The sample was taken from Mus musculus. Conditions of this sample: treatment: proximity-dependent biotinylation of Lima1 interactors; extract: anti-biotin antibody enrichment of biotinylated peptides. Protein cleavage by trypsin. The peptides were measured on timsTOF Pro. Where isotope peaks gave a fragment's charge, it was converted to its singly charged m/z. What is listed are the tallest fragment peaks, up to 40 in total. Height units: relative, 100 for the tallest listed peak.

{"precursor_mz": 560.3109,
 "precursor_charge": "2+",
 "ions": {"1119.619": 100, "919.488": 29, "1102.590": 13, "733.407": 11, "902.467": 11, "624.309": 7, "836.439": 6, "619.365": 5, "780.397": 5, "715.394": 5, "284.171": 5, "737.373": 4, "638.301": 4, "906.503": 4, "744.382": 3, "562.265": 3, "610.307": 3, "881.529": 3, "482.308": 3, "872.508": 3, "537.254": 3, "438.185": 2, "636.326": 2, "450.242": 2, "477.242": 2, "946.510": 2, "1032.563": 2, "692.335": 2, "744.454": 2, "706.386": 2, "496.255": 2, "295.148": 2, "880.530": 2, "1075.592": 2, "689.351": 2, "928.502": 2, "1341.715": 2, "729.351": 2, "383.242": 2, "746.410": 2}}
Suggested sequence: SIWNHVVHK - 0.90
PTMs: none | Molecular formula: C52H78N16O12 | Calculated monoisotopic mass: 1118.5985 Da | Error: +7.8 ppm | Bond coverage: 7 of 8 | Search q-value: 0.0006 | Protein match: Acyl-CoA 6-desaturase (Fads2, Q9Z0R9) | Position in protein: 191-199 | Organism: Mus musculus | Order not fixed by the main ion series: H8-K9
Peak assignments:
y2: 284.171
y3: 383.242
y4: 482.308
y5: 619.365
y6: 733.407
y7: 919.488
y8: 1032.563
b5: 638.301
b6: 737.373
b7: 836.439
y7-NH3: 902.467
a5: 610.307
int(WNH): 438.185
int(NHVV): 450.242
int(WNHV): 537.254